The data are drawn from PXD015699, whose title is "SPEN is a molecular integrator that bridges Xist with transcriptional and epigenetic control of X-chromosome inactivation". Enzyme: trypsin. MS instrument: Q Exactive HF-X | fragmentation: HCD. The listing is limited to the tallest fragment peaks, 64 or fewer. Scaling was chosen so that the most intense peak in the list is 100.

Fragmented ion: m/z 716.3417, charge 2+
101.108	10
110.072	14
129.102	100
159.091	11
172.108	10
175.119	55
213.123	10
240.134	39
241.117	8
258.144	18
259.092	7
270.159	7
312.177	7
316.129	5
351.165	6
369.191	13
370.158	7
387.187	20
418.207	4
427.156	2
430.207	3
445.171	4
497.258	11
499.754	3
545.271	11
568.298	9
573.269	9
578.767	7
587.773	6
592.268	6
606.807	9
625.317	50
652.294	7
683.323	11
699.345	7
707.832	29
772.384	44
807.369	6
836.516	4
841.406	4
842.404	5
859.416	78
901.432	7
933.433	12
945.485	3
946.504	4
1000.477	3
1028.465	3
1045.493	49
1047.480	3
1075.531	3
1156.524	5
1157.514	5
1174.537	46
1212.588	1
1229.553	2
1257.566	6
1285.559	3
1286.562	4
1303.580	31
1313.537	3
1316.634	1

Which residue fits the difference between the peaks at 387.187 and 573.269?
Gap: 186.082 | Match: tryptophan (W) | Residue mass: 186.079

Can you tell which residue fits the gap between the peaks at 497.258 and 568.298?
The separation is 71.040, consistent with alanine (A) at residue mass 71.037.

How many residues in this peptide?
Number of residues: 12.

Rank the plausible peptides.
* KEEWSFGAQGHR (99%)

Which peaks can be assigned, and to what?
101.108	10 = a1
110.072	14 = imm H
129.102	100 = unassigned
159.091	11 = imm W
172.108	10 = unassigned
175.119	55 = y1
213.123	10 = unassigned
240.134	39 = b2-H2O
241.117	8 = b2-NH3
258.144	18 = b2
259.092	7 = int EE
270.159	7 = unassigned
312.177	7 = y2
316.129	5 = int EW
351.165	6 = unassigned
369.191	13 = unassigned
370.158	7 = b3-NH3
387.187	20 = b3
418.207	4 = unassigned
427.156	2 = unassigned
430.207	3 = unassigned
445.171	4 = int EEW
497.258	11 = y4
499.754	3 = unassigned
545.271	11 = a4
568.298	9 = y5
573.269	9 = b4
578.767	7 = y10-H2O 2+
587.773	6 = y10 2+
592.268	6 = unassigned
606.807	9 = unassigned
625.317	50 = y6
652.294	7 = y11 2+
683.323	11 = unassigned
699.345	7 = unassigned
707.832	29 = prec-NH3 2+
772.384	44 = y7
807.369	6 = b6
836.516	4 = unassigned
841.406	4 = y8-H2O
842.404	5 = y8-H2O isotope
859.416	78 = y8
901.432	7 = unassigned
933.433	12 = unassigned
945.485	3 = unassigned
946.504	4 = unassigned
1000.477	3 = unassigned
1028.465	3 = y9-NH3
1045.493	49 = y9
1047.480	3 = unassigned
1075.531	3 = unassigned
1156.524	5 = y10-H2O
1157.514	5 = y10-NH3
1174.537	46 = y10
1212.588	1 = unassigned
1229.553	2 = unassigned
1257.566	6 = b11
1285.559	3 = y11-H2O
1286.562	4 = y11-NH3
1303.580	31 = y11
1313.537	3 = unassigned
1316.634	1 = unassigned

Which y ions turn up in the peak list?
y1, y2, y4, y5, y6, y7, y8, y9, y10 and y11.

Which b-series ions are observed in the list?
b2, b3, b4, b6 and b11.

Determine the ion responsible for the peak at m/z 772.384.
m/z 772.384 is labelled y7, which refers to the last 7 residues (FGAQGHR), charge 1+.

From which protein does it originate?
BCLAF1 and THRAP3 family member 3 (Bclaf3, A2AG58), residues 269 to 280.